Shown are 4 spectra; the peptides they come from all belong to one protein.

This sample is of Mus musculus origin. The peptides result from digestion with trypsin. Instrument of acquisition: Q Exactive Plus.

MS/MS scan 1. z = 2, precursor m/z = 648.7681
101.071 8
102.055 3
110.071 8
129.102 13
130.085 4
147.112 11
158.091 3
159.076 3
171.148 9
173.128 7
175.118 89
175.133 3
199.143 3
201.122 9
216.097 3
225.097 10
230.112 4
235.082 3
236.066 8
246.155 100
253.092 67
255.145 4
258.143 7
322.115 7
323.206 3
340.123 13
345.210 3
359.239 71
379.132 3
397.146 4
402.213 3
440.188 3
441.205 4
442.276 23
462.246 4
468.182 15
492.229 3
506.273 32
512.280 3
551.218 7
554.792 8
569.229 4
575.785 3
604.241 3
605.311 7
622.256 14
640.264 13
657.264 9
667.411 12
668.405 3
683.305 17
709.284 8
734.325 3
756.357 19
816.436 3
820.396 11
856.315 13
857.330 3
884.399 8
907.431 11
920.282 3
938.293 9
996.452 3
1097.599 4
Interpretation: DHSGATAC[+47.9847]M[+15.9949]LAR, probability 0.90
Marked peaks: y2 246.155, y1 175.118, y3 359.239, b2 253.092, y4 506.273, y4-64 442.276, b5 468.182, b7-18 622.256, b7 640.264, b3 340.123, a2 225.097, y5 657.264, b9 938.293, Imm-H 110.071, b6-18 551.218, b3-18 322.115, b4 397.146, internal-GAT 230.112, b6 569.229, internal-SGA 216.097, b4-18 379.132, y1-17 158.091, b9-18 920.282, a5 440.188, b2-18 235.082

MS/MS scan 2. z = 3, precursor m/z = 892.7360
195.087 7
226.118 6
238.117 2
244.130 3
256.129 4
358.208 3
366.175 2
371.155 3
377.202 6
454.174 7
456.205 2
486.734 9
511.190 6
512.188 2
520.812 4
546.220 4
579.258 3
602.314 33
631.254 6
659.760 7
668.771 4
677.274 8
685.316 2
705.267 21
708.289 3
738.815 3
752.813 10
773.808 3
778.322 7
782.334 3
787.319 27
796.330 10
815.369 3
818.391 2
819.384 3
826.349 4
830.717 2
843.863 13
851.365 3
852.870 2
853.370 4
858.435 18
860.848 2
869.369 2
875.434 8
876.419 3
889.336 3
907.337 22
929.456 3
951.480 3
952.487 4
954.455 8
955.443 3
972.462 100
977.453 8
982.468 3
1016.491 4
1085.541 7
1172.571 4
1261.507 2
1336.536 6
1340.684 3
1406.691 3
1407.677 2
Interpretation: HGNSDGHW[+15.9949]PSSTGPASIPGSEPQTEK, probability 0.90
Marked peaks: y9 972.462, y5 602.314, b16-18^2+ 787.319, b8 907.337, b7 705.267, b17-18^2+ 843.863, b15^2+ 752.813, b16^2+ 796.330, y9^2+ 486.734, a7 677.274, y19-18^2+ 977.453, y9-18 954.455, b13-18^2+ 659.760, b2 195.087, b8^2+ 454.174, y10 1085.541, internal-PQ 226.118, b12-18^2+ 631.254, b13 1336.536, b5 511.190, y3 377.202, internal-TGP 256.129, b13^2+ 668.771, b10^2+ 546.220, b17^2+ M+1 853.370, y11 1172.571, b8-18 889.336, b14-18^2+ 708.289, y13 1340.684, y4-18^2+ 244.130, y18-18^2+ 876.419, y9-17 955.443, internal-PGSE 371.155, internal-EPQT 456.205, b12-18 1261.507, y7 818.391, internal-TGP-18 238.117, internal-DGHW[+15.9949] 512.188, b17^2+ 852.870, y6^2+ 366.175

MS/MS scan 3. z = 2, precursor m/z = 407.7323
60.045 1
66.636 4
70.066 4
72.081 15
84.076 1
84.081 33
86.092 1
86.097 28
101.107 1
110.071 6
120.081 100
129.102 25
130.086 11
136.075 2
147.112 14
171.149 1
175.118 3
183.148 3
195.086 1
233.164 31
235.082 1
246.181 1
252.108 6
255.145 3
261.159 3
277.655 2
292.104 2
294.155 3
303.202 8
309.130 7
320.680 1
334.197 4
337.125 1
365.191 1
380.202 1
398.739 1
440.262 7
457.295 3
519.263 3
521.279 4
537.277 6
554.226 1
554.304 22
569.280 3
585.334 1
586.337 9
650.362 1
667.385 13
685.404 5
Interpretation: FLNHGVK, probability 0.99
Marked peaks: Imm-F 120.081, Imm-K-17 84.081, a2 233.164, Imm-L/I 86.097, y1-18 129.102, y5 554.304, Imm-V 72.081, y1 147.112, y6 667.385, y1-17 130.086, y3 303.202, y4 440.262, internal-NHG 309.130, internal-NH 252.108, Imm-H 110.071, y5-17 537.277, y6^2+ 334.197, b2 261.159, internal-HGV 294.155, b5 569.280, y5^2+ 277.655, y2 246.181, internal-HG 195.086, y6-17 650.362, Imm-K 101.107, internal-LNH 365.191

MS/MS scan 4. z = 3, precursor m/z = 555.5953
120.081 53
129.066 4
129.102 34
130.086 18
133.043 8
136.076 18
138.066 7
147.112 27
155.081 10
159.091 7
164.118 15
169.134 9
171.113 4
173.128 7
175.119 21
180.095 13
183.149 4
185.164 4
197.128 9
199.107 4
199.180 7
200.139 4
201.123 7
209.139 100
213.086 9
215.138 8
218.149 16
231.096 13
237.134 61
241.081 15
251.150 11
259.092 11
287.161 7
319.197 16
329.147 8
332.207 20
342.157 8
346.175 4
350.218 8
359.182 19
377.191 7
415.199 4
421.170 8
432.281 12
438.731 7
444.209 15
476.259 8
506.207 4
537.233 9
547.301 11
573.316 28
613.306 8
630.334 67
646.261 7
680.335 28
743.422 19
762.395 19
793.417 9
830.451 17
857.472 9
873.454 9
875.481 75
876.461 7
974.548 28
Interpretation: EEPTFC[+57.0215]ASLGPVW[+15.9949]R, probability 0.90
Marked peaks: y5 630.334, Imm-F 120.081, y4 573.316, y1 175.119, y2-18 359.182, y6 743.422, y7 830.451, b2-18 241.081, a2 231.096, b2 259.092, y3 476.259, Imm-C(cam) 133.043, y5-17 613.306, Imm-W 159.091, y4^2+ 287.161, y2 377.191, internal-PTFC[+57.0215] 506.207, internal-PTF 346.175

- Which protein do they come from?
  Ankyrin repeat and SAM domain-containing protein 3 (Anks3, Q9CZK6).

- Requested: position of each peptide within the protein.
  FLNHGVK (188-194), DHSGATACMLAR (199-210), EEPTFCASLGPVWR (335-348), HGNSDGHWPSSTGPASIPGSEPQTEK (395-420).

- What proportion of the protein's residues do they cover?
  Of the 655 residues in the protein, the peptides cover 59, or 9%.